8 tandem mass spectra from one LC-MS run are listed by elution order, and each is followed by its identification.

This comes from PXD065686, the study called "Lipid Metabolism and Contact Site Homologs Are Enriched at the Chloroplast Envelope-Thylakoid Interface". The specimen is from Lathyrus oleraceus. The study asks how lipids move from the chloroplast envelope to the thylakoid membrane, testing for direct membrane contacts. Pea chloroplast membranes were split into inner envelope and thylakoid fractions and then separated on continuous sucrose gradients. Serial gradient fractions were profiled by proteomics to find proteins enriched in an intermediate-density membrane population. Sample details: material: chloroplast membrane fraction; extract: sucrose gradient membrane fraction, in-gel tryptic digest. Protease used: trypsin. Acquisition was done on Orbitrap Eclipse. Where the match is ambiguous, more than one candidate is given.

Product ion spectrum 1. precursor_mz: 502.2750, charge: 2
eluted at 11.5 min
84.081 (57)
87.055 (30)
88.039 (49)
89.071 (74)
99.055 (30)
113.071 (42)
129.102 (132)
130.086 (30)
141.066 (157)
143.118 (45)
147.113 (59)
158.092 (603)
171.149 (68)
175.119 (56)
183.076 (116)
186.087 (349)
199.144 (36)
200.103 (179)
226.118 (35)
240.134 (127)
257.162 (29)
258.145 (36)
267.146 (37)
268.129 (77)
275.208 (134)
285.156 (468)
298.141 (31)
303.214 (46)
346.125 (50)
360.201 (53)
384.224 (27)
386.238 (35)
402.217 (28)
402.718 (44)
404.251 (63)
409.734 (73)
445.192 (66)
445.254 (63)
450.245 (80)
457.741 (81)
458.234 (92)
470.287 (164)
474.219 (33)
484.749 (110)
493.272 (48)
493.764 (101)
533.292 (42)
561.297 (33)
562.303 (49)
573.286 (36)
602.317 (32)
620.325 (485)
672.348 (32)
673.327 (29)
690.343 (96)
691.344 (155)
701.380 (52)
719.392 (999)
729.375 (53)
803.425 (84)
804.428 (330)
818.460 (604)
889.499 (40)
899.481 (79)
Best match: NAVVSEEKK (99%)
Precursor error: +0.9 ppm; Explained intensity: 66%; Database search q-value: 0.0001
Peak identities:
| m/z | ion |
|---|---|
| 84.081 | imm(K-17) |
| 87.055 | a1 |
| 129.102 | y1-18 |
| 130.086 | y1-17 |
| 147.113 | y1 |
| 158.092 | a2 |
| 171.149 | internal VV-28 |
| 186.087 | b2 |
| 199.144 | internal VV |
| 257.162 | a3 |
| 258.145 | y4-18(2+) |
| 268.129 | b3-17 |
| 275.208 | y2 |
| 285.156 | b3 |
| 346.125 | internal SEE |
| 360.201 | y6(2+) |
| 384.224 | b4 |
| 386.238 | y3-18 |
| 404.251 | y3 |
| 409.734 | y7(2+) |
| 445.192 | internal VSEE |
| 445.254 | y8(2+) |
| 474.219 | internal SEEK |
| 493.272 | p-18(2+) |
| 493.764 | p-17(2+) |
| 533.292 | y4 |
| 602.317 | y5-18 |
| 620.325 | y5 |
| 701.380 | y6-18 |
| 719.392 | y6 |
| 818.460 | y7 |
| 889.499 | y8 |

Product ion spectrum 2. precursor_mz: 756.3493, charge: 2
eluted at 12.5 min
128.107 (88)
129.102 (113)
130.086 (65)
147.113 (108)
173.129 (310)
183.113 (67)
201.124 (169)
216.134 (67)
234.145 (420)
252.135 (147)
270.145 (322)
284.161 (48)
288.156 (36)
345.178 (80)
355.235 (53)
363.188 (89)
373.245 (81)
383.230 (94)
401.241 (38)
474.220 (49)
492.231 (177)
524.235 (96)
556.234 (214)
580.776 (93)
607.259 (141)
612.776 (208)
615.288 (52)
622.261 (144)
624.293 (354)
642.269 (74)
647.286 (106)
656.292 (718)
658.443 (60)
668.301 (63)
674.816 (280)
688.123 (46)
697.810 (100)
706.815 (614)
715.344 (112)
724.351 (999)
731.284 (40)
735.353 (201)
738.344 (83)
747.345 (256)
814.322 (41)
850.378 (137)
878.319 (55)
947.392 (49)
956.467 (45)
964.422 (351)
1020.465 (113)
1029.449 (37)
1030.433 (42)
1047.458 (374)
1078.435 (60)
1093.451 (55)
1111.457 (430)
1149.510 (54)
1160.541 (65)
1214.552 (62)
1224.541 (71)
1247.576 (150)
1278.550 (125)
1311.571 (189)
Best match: VTSIM(ox)NDKDEESK (99%)
Precursor error: +1.3 ppm; Explained intensity: 88%; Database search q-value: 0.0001
Peak identities:
| m/z | ion |
|---|---|
| 129.102 | y1-18 |
| 130.086 | y1-17 |
| 147.113 | y1 |
| 173.129 | a2 |
| 183.113 | b2-18 |
| 201.124 | b2 |
| 216.134 | y2-18 |
| 234.145 | y2 |
| 270.145 | b3-18 |
| 288.156 | b3 |
| 345.178 | y3-18 |
| 363.188 | y3 |
| 373.245 | a4 |
| 383.230 | b4-18 |
| 401.241 | b4 |
| 474.220 | y4-18 |
| 492.231 | y4 |
| 524.235 | y9-64(2+) |
| 556.234 | y9(2+) |
| 580.776 | y10-64(2+) |
| 607.259 | y5 |
| 612.776 | y10(2+) |
| 624.293 | y11-64(2+) |
| 647.286 | y11-18(2+) |
| 656.292 | y11(2+) |
| 674.816 | y12-64(2+) |
| 697.810 | y12-18(2+) |
| 706.815 | y12(2+) |
| 724.351 | p-64(2+) |
| 735.353 | y6 |
| 747.345 | p-18(2+) |
| 850.378 | y7 |
| 947.392 | y8-17 |
| 956.467 | b9-64 |
| 964.422 | y8 |
| 1020.465 | b9 |
| 1047.458 | y9-64 |
| 1093.451 | y9-18 |
| 1111.457 | y9 |
| 1149.510 | b10 |
| 1160.541 | y10-64 |
| 1214.552 | b11-64 |
| 1224.541 | y10 |
| 1247.576 | y11-64 |
| 1278.550 | b11 |
| 1311.571 | y11 |

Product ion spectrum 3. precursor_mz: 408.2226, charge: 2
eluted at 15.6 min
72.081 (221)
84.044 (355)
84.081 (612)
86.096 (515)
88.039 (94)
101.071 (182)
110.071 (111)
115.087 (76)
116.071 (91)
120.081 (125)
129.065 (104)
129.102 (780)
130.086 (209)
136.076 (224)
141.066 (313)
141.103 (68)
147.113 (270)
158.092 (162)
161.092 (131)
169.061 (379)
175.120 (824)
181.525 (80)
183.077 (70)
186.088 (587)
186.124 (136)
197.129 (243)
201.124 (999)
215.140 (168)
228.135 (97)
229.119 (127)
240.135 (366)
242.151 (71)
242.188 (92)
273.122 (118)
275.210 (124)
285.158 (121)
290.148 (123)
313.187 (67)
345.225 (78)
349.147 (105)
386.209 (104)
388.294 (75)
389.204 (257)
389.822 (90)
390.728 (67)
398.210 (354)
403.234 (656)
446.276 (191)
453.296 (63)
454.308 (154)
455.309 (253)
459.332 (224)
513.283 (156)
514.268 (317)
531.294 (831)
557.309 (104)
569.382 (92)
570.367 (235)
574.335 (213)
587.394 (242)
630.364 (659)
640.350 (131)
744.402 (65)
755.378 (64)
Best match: ANVQLDR (99%)
Precursor error: +1.1 ppm; Explained intensity: 43%; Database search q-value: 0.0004
Peak identities:
| m/z | ion |
|---|---|
| 72.081 | imm(V) |
| 84.044 | imm(Q-17) |
| 86.096 | imm(L/I) |
| 88.039 | imm(D) |
| 101.071 | imm(Q) |
| 158.092 | a2 |
| 169.061 | b2-17 |
| 175.120 | y1 |
| 186.088 | b2 |
| 273.122 | y2-17 |
| 285.158 | b3 |
| 290.148 | y2 |
| 386.209 | y3-17 |
| 403.234 | y3 |
| 513.283 | y4-18 |
| 514.268 | y4-17 |
| 531.294 | y4 |
| 630.364 | y5 |
| 744.402 | y6 |

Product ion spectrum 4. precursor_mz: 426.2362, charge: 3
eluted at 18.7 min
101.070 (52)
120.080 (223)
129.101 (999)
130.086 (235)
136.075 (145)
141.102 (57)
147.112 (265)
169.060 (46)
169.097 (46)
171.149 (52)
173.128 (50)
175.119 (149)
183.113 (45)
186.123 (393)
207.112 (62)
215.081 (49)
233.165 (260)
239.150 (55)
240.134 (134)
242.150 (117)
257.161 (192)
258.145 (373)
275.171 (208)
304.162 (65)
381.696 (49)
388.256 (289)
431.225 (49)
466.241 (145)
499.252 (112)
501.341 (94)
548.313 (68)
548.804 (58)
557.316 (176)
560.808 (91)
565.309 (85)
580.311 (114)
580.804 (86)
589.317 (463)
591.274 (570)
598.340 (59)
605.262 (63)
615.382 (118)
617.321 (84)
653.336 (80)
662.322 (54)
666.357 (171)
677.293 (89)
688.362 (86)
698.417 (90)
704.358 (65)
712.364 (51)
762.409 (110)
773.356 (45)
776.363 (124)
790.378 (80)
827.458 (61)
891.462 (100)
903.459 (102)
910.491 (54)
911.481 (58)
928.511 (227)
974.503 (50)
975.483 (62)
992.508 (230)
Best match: VGKTEM(ox)NLLQK (99%)
Precursor error: +0.9 ppm; Explained intensity: 60%; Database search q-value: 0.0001
Peak identities:
| m/z | ion |
|---|---|
| 101.070 | imm(Q) |
| 129.101 | a2 |
| 130.086 | y1-17 |
| 147.112 | y1 |
| 186.123 | internal GK |
| 242.150 | internal LQ |
| 257.161 | y2-18 |
| 258.145 | b5(2+) |
| 275.171 | y2 |
| 388.256 | y3 |
| 501.341 | y4 |
| 557.316 | y10-64(2+) |
| 560.808 | y9(2+) |
| 580.311 | y10-18(2+) |
| 580.804 | y10-17(2+) |
| 589.317 | y10(2+) |
| 615.382 | y5 |
| 662.322 | b6 |
| 698.417 | y6-64 |
| 712.364 | b7-64 |
| 762.409 | y6 |
| 776.363 | b7 |
| 827.458 | y7-64 |
| 891.462 | y7 |
| 928.511 | y8-64 |
| 974.503 | y8-18 |
| 975.483 | y8-17 |
| 992.508 | y8 |

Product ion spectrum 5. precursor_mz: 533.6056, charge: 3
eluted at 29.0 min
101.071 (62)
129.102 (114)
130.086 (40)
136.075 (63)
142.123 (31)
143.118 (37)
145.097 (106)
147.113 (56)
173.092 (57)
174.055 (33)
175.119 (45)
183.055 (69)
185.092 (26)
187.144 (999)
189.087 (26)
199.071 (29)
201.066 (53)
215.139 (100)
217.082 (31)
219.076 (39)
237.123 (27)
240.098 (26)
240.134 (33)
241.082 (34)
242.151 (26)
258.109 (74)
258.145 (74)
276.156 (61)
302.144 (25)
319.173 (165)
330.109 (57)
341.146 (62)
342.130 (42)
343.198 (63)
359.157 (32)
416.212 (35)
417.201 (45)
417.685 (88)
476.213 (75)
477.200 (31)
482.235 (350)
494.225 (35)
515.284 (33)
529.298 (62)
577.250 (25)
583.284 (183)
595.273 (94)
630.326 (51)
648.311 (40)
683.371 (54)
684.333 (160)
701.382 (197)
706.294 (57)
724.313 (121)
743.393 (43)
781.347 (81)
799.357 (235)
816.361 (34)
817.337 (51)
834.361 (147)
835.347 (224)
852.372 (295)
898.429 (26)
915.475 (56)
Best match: TAIKDTAVDTTYGSR (99%)
Precursor error: +0.1 ppm; Explained intensity: 35%; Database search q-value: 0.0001
Peak identities:
| m/z | ion |
|---|---|
| 136.075 | imm(Y) |
| 145.097 | a2 |
| 173.092 | b2 |
| 175.119 | y1 |
| 302.144 | y3-17 |
| 319.173 | y3 |
| 416.212 | internal KDTA |
| 417.201 | internal VDTT |
| 482.235 | y4 |
| 529.298 | b5 |
| 583.284 | y5 |
| 648.311 | y12-18(2+) |
| 683.371 | b7-18 |
| 684.333 | y6 |
| 701.382 | b7 |
| 781.347 | y7-18 |
| 799.357 | y7 |
| 898.429 | y8 |
| 915.475 | b9 |

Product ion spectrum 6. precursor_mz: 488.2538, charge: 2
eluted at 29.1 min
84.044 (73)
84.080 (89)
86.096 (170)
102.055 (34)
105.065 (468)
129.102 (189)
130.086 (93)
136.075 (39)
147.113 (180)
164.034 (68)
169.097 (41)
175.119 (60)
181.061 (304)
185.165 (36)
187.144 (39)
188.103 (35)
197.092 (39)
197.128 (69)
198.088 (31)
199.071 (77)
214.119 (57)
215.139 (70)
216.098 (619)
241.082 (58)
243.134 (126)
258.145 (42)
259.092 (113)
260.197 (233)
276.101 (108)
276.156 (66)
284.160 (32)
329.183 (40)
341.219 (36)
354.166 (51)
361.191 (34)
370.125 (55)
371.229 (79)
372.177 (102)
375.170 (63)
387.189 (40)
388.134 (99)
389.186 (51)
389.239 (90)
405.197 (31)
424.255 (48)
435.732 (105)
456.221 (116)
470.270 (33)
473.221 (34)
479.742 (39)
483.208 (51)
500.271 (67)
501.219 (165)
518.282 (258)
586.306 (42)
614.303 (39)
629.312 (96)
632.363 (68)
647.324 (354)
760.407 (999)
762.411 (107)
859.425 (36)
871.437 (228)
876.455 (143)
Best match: SQLEEELK (99%)
Precursor error: +1.0 ppm; Explained intensity: 67%; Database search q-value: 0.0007
Peak identities:
| m/z | ion |
|---|---|
| 84.044 | imm(E-18) |
| 84.080 | imm(K-17) |
| 86.096 | imm(L/I) |
| 102.055 | imm(E) |
| 129.102 | y1-18 |
| 130.086 | y1-17 |
| 147.113 | y1 |
| 188.103 | a2 |
| 198.088 | b2-18 |
| 199.071 | b2-17 |
| 215.139 | internal LE-28 |
| 216.098 | b2 |
| 241.082 | internal EE-18 |
| 243.134 | internal LE |
| 259.092 | internal EE |
| 260.197 | y2 |
| 329.183 | b3 |
| 354.166 | internal LEE-18 |
| 370.125 | internal EEE-18 |
| 371.229 | y3-18 |
| 372.177 | internal LEE |
| 388.134 | internal EEE |
| 389.239 | y3 |
| 435.732 | y7-18(2+) |
| 479.742 | p-17(2+) |
| 500.271 | y4-18 |
| 501.219 | internal LEEE |
| 518.282 | y4 |
| 629.312 | y5-18 |
| 647.324 | y5 |
| 760.407 | y6 |
| 871.437 | y7-17 |

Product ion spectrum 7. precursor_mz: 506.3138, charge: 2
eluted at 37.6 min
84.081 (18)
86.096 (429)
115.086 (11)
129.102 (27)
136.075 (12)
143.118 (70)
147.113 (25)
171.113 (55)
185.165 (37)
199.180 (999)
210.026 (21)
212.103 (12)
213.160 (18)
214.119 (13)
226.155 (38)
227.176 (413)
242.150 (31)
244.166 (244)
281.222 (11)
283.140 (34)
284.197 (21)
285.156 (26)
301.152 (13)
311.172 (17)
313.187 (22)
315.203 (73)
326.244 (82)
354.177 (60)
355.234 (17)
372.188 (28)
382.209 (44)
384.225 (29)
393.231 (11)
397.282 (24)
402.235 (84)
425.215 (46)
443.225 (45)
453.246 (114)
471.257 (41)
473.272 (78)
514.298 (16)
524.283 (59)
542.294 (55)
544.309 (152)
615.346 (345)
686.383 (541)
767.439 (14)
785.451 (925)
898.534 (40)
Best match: LIVAAAASAPK (99%)
Precursor error: +0.6 ppm; Explained intensity: 89%; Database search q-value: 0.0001
Peak identities:
| m/z | ion |
|---|---|
| 84.081 | imm(K-17) |
| 86.096 | imm(L/I) |
| 129.102 | y1-18 |
| 143.118 | internal VA-28 |
| 147.113 | y1 |
| 171.113 | internal VA |
| 185.165 | internal IV-28 |
| 199.180 | a2 |
| 213.160 | internal IV |
| 214.119 | internal AAA |
| 226.155 | y2-18 |
| 227.176 | b2 |
| 242.150 | internal VAA |
| 244.166 | y2 |
| 284.197 | internal IVA |
| 285.156 | internal AAAA |
| 301.152 | internal AAAS |
| 313.187 | internal VAAA |
| 315.203 | y3 |
| 326.244 | b3 |
| 355.234 | internal IVAA |
| 384.225 | y4-18 |
| 393.231 | y9(2+) |
| 397.282 | b4 |
| 402.235 | y4 |
| 473.272 | y5 |
| 544.309 | y6 |
| 615.346 | y7 |
| 686.383 | y8 |
| 767.439 | y9-18 |
| 785.451 | y9 |
| 898.534 | y10 |

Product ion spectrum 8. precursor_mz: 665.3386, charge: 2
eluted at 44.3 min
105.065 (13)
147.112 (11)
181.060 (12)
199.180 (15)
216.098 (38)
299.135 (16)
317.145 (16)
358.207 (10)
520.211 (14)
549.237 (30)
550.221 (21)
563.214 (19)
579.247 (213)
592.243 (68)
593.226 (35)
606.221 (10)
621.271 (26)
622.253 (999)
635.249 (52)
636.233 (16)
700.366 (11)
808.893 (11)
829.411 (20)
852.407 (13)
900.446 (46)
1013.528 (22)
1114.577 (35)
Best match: SQTLAEQYYVK (90%)
Precursor error: +1.1 ppm; Explained intensity: 12%; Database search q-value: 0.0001
Peak identities:
| m/z | ion |
|---|---|
| 147.112 | y1 |
| 216.098 | b2 |
| 299.135 | b3-18 |
| 317.145 | b3 |
| 700.366 | y5 |
| 829.411 | y6 |
| 900.446 | y7 |
| 1013.528 | y8 |
| 1114.577 | y9 |